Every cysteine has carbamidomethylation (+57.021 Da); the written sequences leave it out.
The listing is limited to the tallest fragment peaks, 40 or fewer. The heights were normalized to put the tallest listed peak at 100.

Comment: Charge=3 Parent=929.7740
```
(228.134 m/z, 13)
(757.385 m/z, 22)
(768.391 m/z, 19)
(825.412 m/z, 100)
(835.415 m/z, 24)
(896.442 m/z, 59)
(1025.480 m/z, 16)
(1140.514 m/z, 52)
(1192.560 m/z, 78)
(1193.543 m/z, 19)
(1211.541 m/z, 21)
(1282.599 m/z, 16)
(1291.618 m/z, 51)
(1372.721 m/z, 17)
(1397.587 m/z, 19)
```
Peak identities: y6 at 768.391, y7 +G at 825.412, y8 +A at 896.442, y9 +E at 1025.480, y10 +D at 1140.514, y11 +A at 1211.541, y12 +A at 1282.599, b7 at 835.415, b10 +PME at 1192.560, b11 +V at 1291.618, y11-18 at 1193.543
Peptide: VIVHPECPMEVVDAADEAGSTEYIR
How sure: probable, 90%
Alternative assignments: -
Modified residues: only the fixed ones
Chemical formula: C119H187N31O42S2
Explained intensity: 86%
Cleavages seen: 10 of 24
Source protein: Quinolinate synthase (nadA, A0A4Y4BAL4)

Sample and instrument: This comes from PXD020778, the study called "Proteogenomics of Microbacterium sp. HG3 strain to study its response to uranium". Organism(s): Microbacterium sp. Conditions of this sample: strain: HG3. Digestion: trypsin. MS/MS acquired on Q Exactive HF.